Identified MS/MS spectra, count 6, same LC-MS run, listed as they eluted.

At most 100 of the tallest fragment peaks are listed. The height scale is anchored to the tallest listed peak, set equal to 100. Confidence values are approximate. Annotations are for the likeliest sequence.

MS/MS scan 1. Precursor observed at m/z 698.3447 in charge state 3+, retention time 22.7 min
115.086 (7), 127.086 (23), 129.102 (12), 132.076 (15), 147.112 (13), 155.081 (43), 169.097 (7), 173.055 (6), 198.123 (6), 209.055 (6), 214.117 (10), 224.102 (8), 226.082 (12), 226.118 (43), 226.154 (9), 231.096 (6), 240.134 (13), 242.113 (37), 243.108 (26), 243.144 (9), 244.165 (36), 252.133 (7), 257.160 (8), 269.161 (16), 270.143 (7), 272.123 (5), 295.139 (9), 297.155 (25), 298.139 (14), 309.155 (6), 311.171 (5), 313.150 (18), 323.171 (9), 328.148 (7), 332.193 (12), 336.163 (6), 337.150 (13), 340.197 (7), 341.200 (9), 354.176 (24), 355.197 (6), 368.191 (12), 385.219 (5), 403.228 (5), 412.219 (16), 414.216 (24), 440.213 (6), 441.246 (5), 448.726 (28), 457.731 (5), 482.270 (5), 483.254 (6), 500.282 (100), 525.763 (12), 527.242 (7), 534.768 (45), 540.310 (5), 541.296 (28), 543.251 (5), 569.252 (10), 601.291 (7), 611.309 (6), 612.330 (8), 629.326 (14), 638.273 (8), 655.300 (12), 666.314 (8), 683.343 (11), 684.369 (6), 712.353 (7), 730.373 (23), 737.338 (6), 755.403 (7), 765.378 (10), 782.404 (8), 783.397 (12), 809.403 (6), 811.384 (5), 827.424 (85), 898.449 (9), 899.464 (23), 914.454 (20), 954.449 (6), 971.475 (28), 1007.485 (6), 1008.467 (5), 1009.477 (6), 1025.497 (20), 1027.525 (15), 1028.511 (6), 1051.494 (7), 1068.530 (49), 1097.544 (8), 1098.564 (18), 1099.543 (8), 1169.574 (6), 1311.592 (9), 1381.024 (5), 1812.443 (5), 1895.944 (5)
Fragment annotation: 500.282 y_5; 827.424 y_8; 1068.530 y_11; 534.768 y_11^2; 155.081 int(PG); 226.118 b_4-17^2; 242.113 int(PGS); 448.726 y_9-18^2; 971.475 y_10; 243.108 b_2; 414.216 y_8^2; 354.176 b_3-17; 127.086 int(PG-28); 730.373 y_7; 1025.497 b_10; 914.454 y_9; 313.150 int(PSQ); 412.219 int(PSQV); 629.326 y_6; 298.139 int(EPA); 147.112 y_1; 525.763 y_11-18^2; 332.193 y_3; 226.082 b_2-17; 129.102 y_1-18; 683.343 b_6; 569.252 int(PGSPTE); 226.154 int(KP); 295.139 int(PSQ-18); 666.314 b_6-17; 224.102 int(PGS-18); 257.160 y_2-18; 1051.494 y_11-17; 527.242 int(PSQVN[Deamidated]); 169.097 int(AP); 328.148 int(PTE); 712.353 y_7-18; 483.254 y_5-17; 173.055 int(N[Deamidated]G); 231.096 int(TE); 440.213 b_8-18^2; 611.309 y_6-18; 1009.477 b_10-17+i; 1007.485 b_10-18; 457.731 y_9^2; 272.123 int(VN[Deamidated]G); 385.219 y_4-18; 403.228 y_4; 441.246 int(QKPS); 1008.467 b_10-17
Best candidate: NQKPSQVN[Deamidated]GAPGSPTEPAGQK (strong)
Mass error: -3.0 ppm
Protein match: Myb-binding protein 1A (MYBBP1A, Q9BQG0)
Species: Homo sapiens
Residues whose order the peaks leave open: N1-Q2, K3-Q6, V7-A10, G19-Q20

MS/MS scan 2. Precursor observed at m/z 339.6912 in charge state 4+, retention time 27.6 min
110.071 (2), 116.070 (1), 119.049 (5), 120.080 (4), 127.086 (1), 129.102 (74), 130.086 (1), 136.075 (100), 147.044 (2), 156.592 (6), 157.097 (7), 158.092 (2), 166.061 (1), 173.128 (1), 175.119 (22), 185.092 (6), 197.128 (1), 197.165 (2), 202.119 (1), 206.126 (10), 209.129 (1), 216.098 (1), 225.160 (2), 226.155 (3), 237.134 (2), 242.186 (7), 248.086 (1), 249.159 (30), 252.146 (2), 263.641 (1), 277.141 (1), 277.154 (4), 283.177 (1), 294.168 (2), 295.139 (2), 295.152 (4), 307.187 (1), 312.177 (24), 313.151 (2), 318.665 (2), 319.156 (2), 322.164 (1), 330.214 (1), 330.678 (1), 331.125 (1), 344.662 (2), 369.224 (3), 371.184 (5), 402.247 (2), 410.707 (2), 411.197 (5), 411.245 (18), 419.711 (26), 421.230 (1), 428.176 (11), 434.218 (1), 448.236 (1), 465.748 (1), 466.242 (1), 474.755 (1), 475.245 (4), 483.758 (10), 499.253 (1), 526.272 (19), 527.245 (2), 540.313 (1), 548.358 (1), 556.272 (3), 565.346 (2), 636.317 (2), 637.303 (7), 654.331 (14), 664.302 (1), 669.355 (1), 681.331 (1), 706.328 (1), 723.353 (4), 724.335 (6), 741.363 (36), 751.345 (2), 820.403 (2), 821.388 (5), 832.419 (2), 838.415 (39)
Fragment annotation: 136.075 imm. Y; 838.415 y_7; 741.363 y_6; 249.159 a_2; 419.711 y_7^2; 312.177 y_2; 175.119 y_1; 526.272 y_4; 411.245 y_3; 654.331 y_5; 428.176 int(PSQD); 206.126 y_3^2; 483.758 y_8^2; 637.303 y_5-17; 157.097 int(PS-28); 242.186 int(LK); 156.592 y_2^2; 185.092 int(PS); 724.335 y_6-17; 371.184 y_6^2; 821.388 y_7-17; 411.197 y_7-17^2; 277.154 b_2; 723.353 y_6-18; 475.245 y_8-17^2; 295.152 y_2-17; 226.155 int(KP); 319.156 y_5-17^2; 294.168 y_2-18; 313.151 int(PSQ); 318.665 y_5-18^2; 636.317 y_5-18; 110.071 imm. H; 158.092 y_1-17; 237.134 int(VH); 820.403 y_7-18; 527.245 int(PSQDV); 295.139 int(PSQ-18); 410.707 y_7-18^2; 474.755 y_8-18^2; 263.641 y_4^2; 331.125 int(SQD); 216.098 int(SQ); 664.302 int(PSQDVH)
Best candidate: LYLKPSQDVHR (very strong)
Mass error: -0.0 ppm
Protein match: Serine-protein kinase ATM (ATM, Q13315)
Species: Homo sapiens
Residues whose order the peaks leave open: L1-Y2

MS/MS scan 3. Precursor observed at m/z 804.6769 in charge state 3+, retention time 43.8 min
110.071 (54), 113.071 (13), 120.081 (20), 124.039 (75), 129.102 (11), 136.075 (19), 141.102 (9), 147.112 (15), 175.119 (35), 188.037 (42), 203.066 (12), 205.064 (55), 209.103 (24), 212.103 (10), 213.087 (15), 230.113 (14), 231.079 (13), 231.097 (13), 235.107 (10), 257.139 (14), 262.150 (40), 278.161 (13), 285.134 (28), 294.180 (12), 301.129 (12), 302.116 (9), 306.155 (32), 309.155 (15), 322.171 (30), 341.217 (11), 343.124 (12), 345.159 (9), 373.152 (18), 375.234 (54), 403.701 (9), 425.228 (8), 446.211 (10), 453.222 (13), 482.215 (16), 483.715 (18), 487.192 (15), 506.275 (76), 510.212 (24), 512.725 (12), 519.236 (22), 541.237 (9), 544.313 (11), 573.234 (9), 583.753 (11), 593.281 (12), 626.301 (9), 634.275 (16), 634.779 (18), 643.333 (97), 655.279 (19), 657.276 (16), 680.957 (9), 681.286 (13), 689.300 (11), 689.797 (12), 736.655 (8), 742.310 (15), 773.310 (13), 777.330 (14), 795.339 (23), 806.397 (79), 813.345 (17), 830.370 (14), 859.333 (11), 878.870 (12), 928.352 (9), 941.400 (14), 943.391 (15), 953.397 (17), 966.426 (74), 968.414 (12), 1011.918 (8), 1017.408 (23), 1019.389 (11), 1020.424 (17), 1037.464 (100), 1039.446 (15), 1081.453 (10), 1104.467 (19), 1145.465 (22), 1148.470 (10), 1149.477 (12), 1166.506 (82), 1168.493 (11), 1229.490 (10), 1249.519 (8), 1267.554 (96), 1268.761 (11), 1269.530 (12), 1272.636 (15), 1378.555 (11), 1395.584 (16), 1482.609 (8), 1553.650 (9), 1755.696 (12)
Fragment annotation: 1037.464 y_8; 643.333 y_5; 1267.554 y_10; 1166.506 y_9; 806.397 y_6; 506.275 y_4; 966.426 y_7; 205.064 b_2; 375.234 y_3; 110.071 imm. H; 262.150 y_2; 175.119 y_1; 306.155 int(PAH); 322.171 y_5^2; 285.134 int(HF); 209.103 int(AH); 510.212 b_5; 795.339 b_8-64; 1017.408 b_10; 519.236 y_8^2; 1145.465 b_11; 120.081 imm. F; 655.279 int(PAHFSD); 136.075 imm. Y; 483.715 y_7^2; 634.779 y_10^2+i; 373.152 b_4; 1020.424 y_17^2; 657.276 b_6; 634.275 y_10^2; 482.215 a_5; 943.391 y_16-17^2; 487.192 int(HFSD); 309.155 b_4-64; 213.087 int(TE-18); 257.139 int(HF-28); 230.113 int(QT); 453.222 int(PAHF); 231.097 int(TE); 593.281 b_6-64; 301.129 int(YH); 689.797 y_11-17^2; 203.066 int(SD); 1149.477 y_9-17; 859.333 b_8; 583.753 y_9^2; 1019.389 b_18^2; 689.300 y_11-18^2; 446.211 b_5-64; 235.107 int(FS); 212.103 int(QT-18); 1229.490 b_12-17; 928.352 b_9-18; 626.301 y_5-17; 403.701 y_6^2; 345.159 a_4; 302.116 b_3; 573.234 b_11^2; 1011.918 y_17-17^2; 736.655 y_19^3
Best candidate: GM[Oxidation]PAHFSDSAQTEAC[Carbamidomethyl]YHMLSR (very strong)
Mass error: -0.2 ppm
Protein match: Fermitin family homolog 3 (FERMT3, Q86UX7)
Species: Homo sapiens
Residues whose order the peaks leave open: G1-M2, S7-D8, S9-A10

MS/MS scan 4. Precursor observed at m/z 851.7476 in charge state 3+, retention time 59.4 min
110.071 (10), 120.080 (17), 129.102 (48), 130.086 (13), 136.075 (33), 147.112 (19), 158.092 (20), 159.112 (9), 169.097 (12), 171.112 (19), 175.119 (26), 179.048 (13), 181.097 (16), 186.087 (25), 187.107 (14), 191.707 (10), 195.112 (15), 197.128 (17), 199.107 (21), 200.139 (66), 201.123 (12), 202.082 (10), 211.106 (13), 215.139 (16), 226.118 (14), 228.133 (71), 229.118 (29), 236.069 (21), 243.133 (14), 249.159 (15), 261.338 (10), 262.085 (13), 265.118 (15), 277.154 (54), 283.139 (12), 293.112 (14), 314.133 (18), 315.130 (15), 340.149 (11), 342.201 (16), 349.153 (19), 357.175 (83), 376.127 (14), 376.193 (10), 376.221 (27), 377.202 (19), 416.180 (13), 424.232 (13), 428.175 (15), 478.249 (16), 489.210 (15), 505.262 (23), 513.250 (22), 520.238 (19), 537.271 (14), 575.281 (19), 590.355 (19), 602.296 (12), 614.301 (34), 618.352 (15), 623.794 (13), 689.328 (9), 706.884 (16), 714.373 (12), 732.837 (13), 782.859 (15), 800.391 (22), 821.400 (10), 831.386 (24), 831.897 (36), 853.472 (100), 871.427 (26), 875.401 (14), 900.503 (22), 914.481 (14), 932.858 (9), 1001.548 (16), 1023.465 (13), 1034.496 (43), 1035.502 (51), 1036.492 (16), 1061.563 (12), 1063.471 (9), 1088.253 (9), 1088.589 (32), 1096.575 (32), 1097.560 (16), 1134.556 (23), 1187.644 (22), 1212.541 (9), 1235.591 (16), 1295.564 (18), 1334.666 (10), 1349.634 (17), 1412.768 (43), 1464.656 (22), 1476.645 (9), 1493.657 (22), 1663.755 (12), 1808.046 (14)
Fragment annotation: 357.175 b_3; 228.133 b_2; 200.139 a_2; 1035.502 y_9+i; 1034.496 y_9; 614.301 y_5; 136.075 imm. Y; 175.119 y_1; 871.427 y_8; 831.386 y_15^2; 505.262 int(LEYV); 513.250 y_4; 800.391 y_7; 158.092 y_1-17; 520.238 b_4; 1349.634 y_12; 782.859 y_14^2; 428.175 int(PTNN[Deamidated]); 875.401 b_8-17; 211.106 b_2-17; 340.149 b_3-17; 110.071 imm. H; 376.193 y_3
Best candidate: NLEYVSVSPTNN[Deamidated]TVYASVTHSNR (strong); else NLEYVSVSPTN[Deamidated]NTVYASVTHSNR (very weak)
Mass error: +2.6 ppm
Protein match: SLAM family member 6 (SLAMF6, Q96DU3)
Species: Homo sapiens
Residues whose order the peaks leave open: N1-L2, V5-S8, T10-N11, N12-V14, S17-V18, S21-N22

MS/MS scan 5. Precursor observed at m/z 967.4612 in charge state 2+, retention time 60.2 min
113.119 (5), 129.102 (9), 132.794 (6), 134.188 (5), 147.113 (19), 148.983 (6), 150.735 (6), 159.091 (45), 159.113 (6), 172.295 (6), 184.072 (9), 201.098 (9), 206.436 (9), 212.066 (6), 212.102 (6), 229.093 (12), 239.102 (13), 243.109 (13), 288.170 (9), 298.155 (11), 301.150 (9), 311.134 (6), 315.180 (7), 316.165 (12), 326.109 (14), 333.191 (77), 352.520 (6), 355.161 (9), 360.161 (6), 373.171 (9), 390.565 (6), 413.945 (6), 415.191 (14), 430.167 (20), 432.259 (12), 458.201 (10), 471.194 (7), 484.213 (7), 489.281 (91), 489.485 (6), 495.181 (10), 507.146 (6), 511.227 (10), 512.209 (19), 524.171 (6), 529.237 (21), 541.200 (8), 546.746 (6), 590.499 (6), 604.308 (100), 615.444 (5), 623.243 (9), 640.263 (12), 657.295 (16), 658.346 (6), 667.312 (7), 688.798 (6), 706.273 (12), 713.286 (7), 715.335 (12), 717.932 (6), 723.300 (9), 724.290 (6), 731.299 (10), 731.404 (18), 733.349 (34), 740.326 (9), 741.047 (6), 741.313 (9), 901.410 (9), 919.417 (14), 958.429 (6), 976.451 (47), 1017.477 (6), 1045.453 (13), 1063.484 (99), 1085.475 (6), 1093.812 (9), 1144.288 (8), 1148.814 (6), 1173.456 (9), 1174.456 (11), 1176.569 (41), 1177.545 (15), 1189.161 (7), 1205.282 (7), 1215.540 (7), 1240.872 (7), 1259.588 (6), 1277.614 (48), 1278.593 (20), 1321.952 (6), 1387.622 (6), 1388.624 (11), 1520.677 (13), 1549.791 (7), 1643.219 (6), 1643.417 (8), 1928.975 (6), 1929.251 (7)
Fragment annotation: 604.308 y_5; 1063.484 y_9; 489.281 y_4; 333.191 y_2; 1277.614 y_11; 976.451 y_8; 159.091 imm. W; 1176.569 y_10; 733.349 y_6; 529.237 b_5; 430.167 int(SNNN); 147.113 y_1; 512.209 b_5-17; 657.295 b_6; 415.191 b_4; 243.109 int(NQ); 715.335 y_6-18; 229.093 int(NN); 316.165 y_2-17; 432.259 y_3; 640.263 b_6-17; 458.201 int(NNQT); 511.227 b_5-18; 201.098 int(NN-28); 740.326 b_7-18; 741.313 b_7-17; 129.102 y_1-18; 301.150 b_3; 471.194 int(NNNQ); 315.180 y_2-18; 159.113 a_2
Best candidate: VSNNNQTISGWEN[Deamidated]GVWK (strong)
Mass error: +5.8 ppm
Protein match: Peptide-N(4)-(N-acetyl-beta-glucosaminyl)asparagine amidase (NGLY1, Q96IV0)
Species: Homo sapiens
Residues whose order the peaks leave open: V1-N3, G10-W11

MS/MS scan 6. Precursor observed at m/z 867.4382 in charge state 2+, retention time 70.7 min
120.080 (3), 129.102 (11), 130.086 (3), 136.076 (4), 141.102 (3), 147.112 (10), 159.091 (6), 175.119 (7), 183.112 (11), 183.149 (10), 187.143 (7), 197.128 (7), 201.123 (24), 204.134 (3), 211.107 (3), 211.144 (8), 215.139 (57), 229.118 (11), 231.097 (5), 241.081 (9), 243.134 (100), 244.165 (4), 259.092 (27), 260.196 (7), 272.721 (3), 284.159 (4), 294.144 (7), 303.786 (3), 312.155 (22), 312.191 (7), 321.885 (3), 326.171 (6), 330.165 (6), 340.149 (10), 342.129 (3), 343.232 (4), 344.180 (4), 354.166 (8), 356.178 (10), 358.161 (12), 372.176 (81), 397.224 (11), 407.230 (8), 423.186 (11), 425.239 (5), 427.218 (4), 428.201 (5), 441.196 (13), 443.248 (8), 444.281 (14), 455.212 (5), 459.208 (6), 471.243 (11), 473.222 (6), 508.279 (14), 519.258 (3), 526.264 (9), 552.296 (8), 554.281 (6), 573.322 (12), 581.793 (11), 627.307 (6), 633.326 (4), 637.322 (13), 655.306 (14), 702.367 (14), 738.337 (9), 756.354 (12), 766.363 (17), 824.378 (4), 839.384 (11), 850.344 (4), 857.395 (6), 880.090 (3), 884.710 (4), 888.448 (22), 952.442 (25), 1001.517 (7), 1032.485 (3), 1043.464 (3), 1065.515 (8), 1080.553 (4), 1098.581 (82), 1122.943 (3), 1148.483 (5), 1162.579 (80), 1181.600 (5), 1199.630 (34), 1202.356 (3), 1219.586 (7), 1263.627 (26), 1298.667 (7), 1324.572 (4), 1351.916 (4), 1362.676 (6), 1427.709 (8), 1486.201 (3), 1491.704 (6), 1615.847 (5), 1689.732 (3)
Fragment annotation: 243.134 b_2; 1098.581 y_9-64; 372.176 b_3; 1162.579 y_9; 215.139 a_2; 1199.630 y_10-64; 259.092 int(EE); 1263.627 y_10; 952.442 y_7; 201.123 int(VT); 312.155 int(EVT-18); 888.448 y_7-64; 766.363 y_6; 508.279 y_4; 655.306 int(PLWEE); 444.281 y_4-64; 702.367 y_6-64; 637.322 y_5; 573.322 y_5-64; 756.354 int(PLWEET); 358.161 int(EEV); 129.102 y_1-18; 229.118 int(EV); 397.224 int(PLW); 581.793 y_9^2; 471.243 b_4; 183.112 int(VT-18); 340.149 int(EEV-18); 183.149 int(PL-28); 147.112 y_1; 241.081 int(EE-18); 526.264 int(PLWE); 407.230 y_3; 443.248 a_4; 211.144 int(PL); 354.166 b_3-18; 260.196 y_2; 312.191 int(TPL); 330.165 int(EVT); 159.091 imm. W; 554.281 b_5-18; 459.208 int(EEVT); 231.097 int(ET); 427.218 int(EVTP); 344.180 a_3; 343.232 y_3-64; 211.107 int(EV-18); 130.086 y_1-17
Best candidate: IEEVTPLWEETM[Oxidation]LK (very strong)
Mass error: +1.4 ppm
Protein match: WD repeat- and FYVE domain-containing protein 4 (WDFY4, Q6ZS81)
Species: Homo sapiens
Residues whose order the peaks leave open: I1-E2, P6-L7

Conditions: Source species: Homo sapiens. Recorded for this sample: clinical group: histologically normal; time: adult; material: B cells; extract: basic reversed-phase peptide fractionation; method: basic reversed-phase fractionation, LTQ Orbitrap Elite; fraction: 11. Protease used: trypsin. Fragmentation: HCD.